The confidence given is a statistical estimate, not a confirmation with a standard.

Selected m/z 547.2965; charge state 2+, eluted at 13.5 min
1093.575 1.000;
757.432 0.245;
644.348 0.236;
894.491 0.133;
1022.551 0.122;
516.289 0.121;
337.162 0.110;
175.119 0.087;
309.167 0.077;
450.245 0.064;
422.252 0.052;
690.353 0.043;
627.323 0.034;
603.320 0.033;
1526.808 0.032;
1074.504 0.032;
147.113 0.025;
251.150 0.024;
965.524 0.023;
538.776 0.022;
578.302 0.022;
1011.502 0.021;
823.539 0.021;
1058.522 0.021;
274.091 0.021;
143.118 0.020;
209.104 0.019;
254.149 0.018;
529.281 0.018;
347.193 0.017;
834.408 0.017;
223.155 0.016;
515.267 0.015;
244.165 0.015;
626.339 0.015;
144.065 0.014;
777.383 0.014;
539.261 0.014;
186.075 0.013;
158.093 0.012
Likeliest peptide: AGAHLQGGAK(+27.99)R
Assignment confidence: fairly confident
Modifications: formylation on K10
Calculated monoisotopic mass: 1092.5788 Da
Matched intensity: 49%
Bonds covered: 7 of 10
Organism: Homo sapiens
Matched peaks:
1093.575 1.000 "n/a";
757.432 0.245 "y7";
644.348 0.236 "y6";
894.491 0.133 "y8";
1022.551 0.122 "y10";
516.289 0.121 "y5";
337.162 0.110 "b4";
175.119 0.087 "y1";
309.167 0.077 "a4";
450.245 0.064 "b5";
422.252 0.052 "a5";
690.353 0.043 "n/a";
627.323 0.034 "y6-NH3";
603.320 0.033 "n/a";
1526.808 0.032 "n/a";
1074.504 0.032 "n/a";
147.113 0.025 "n/a";
251.150 0.024 "int(HL)";
965.524 0.023 "y9";
538.776 0.022 "n/a";
578.302 0.022 "b6";
1011.502 0.021 "n/a";
823.539 0.021 "n/a";
1058.522 0.021 "n/a";
274.091 0.021 "n/a";
143.118 0.020 "n/a";
209.104 0.019 "int(AH)";
254.149 0.018 "n/a";
529.281 0.018 "n/a";
347.193 0.017 "n/a";
834.408 0.017 "n/a";
223.155 0.016 "int(HL-CO)";
515.267 0.015 "n/a";
244.165 0.015 "n/a";
626.339 0.015 "n/a";
144.065 0.014 "n/a";
777.383 0.014 "n/a";
539.261 0.014 "n/a";
186.075 0.013 "n/a";
158.093 0.012 "y1-NH3"

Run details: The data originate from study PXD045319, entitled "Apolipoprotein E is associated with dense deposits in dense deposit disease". Origin (species): Homo sapiens. Conditions of this sample: material: laser-microdissected glomeruli (FFPE kidney biopsy); clinical group: C3 glomerulonephritis. The peptides come from proteins digested with trypsin.